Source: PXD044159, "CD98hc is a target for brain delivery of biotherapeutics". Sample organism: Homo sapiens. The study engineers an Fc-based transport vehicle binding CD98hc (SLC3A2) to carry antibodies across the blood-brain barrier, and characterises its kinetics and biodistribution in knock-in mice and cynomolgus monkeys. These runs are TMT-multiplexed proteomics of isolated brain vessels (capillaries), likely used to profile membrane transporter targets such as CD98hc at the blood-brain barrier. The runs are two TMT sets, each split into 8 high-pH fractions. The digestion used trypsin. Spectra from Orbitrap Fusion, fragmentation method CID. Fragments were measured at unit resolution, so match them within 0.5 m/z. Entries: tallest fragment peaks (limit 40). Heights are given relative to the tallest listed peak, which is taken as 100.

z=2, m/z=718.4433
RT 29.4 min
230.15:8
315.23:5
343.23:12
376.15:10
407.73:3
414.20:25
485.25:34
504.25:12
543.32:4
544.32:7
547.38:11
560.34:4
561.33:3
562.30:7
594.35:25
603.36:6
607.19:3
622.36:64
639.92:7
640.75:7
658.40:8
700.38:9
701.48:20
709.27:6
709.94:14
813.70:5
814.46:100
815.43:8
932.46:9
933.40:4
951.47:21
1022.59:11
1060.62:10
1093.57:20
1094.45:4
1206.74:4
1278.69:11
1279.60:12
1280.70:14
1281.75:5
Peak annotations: [(376.15, "y1"), (504.25, "y2"), (603.36, "y3"), (814.46, "y5"), (407.73, "y5^2+"), (951.47, "y6"), (1022.59, "y7"), (1093.57, "y8"), (547.38, "y8^2+"), (343.23, "b1"), (414.20, "b2"), (485.25, "b3"), (622.36, "b4"), (932.46, "b7"), (1060.62, "b8"), (700.38, "y4-NH3"), (701.48, "b5-H2O"), (315.23, "a1"), (594.35, "a4"), (933.40, "b7 isotope"), (1094.45, "y8 isotope")]
Top candidate: [+229.1629]-IAAHPNVQK[+229.1629] - very high, 99%
Elemental formula: C59[13C]8H112N16[15N]2O16 | Calculated monoisotopic mass: 1434.8713 Da | Mass error: +0.5 ppm | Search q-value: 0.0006 | Protein match: Utrophin (UTRN, P46939) | Position in protein: 2197-2205 | Neutral mass: 1434.872 Da | Order not shown by the fragments: P5-N6